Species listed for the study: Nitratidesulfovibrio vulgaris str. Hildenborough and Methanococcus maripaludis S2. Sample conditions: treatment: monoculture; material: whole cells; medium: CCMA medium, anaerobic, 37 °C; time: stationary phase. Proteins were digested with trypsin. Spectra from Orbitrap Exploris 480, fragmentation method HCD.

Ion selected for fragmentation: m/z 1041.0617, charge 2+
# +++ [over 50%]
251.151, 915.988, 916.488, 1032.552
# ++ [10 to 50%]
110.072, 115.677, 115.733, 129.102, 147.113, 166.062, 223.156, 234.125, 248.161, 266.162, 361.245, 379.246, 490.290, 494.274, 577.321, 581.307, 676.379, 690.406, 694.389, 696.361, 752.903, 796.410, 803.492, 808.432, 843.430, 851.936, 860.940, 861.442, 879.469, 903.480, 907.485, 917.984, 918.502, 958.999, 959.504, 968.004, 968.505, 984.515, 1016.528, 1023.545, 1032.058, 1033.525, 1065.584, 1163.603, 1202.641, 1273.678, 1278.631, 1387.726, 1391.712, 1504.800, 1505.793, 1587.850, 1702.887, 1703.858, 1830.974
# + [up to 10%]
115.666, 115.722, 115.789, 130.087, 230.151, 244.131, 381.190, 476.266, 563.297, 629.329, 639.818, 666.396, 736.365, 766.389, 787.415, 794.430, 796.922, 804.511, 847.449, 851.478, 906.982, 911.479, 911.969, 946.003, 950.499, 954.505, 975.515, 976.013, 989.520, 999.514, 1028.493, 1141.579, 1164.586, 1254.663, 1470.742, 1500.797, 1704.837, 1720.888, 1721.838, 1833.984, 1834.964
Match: LHKDSINAHFDILSELTK - confident, 99%
Modified residues: none; Theoretical neutral mass: 2080.0953 Da; Bond coverage: 17 of 17; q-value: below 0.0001; Species: Methanococcus maripaludis; Neutral mass: 2080.109 Da
Annotation: 110.072 -> Imm-H, 129.102 -> y1-18, 130.087 -> y1-17, 147.113 -> y1, 223.156 -> a2, 230.151 -> y2-18, 244.131 -> KD internal, 248.161 -> y2, 251.151 -> b2, 266.162 -> HK internal, 361.245 -> y3, 379.246 -> b3, 381.190 -> HKD internal, 476.266 -> b4-18, 490.290 -> y4, 494.274 -> b4, 563.297 -> b5-18, 577.321 -> y5, 581.307 -> b5, 639.818 -> b11(2+), 666.396 -> a6, 676.379 -> b6-18, 690.406 -> y6, 694.389 -> b6, 696.361 -> b12(2+), 752.903 -> b13(2+), 787.415 -> b14-18(2+), 794.430 -> y14(2+), 796.410 -> b14(2+), 803.492 -> y7, 808.432 -> b7, 843.430 -> y15-17(2+), 851.478 -> a8, 851.936 -> y15(2+), 860.940 -> b15(2+), 861.442 -> b15(2+) isotope, 879.469 -> b8, 906.982 -> y16-18(2+), 907.485 -> y16-17(2+), 915.988 -> y16(2+), 916.488 -> y16(2+) isotope, 958.999 -> b17-18(2+), 959.504 -> b17-17(2+), 968.004 -> b17(2+), 968.505 -> b17(2+) isotope, 975.515 -> y17-18(2+), 976.013 -> y17-17(2+), 984.515 -> y17(2+), 999.514 -> b9-17, 1016.528 -> b9, 1032.058 -> p-18(2+), 1032.552 -> p-17(2+), 1065.584 -> y9, 1163.603 -> b10, 1202.641 -> y10, 1273.678 -> y11, 1278.631 -> b11, 1387.726 -> y12, 1391.712 -> b12, 1500.797 -> y13, 1504.800 -> b13, 1505.793 -> b13 isotope, 1587.850 -> y14, 1702.887 -> y15, 1703.858 -> b15-17, 1720.888 -> b15, 1830.974 -> y16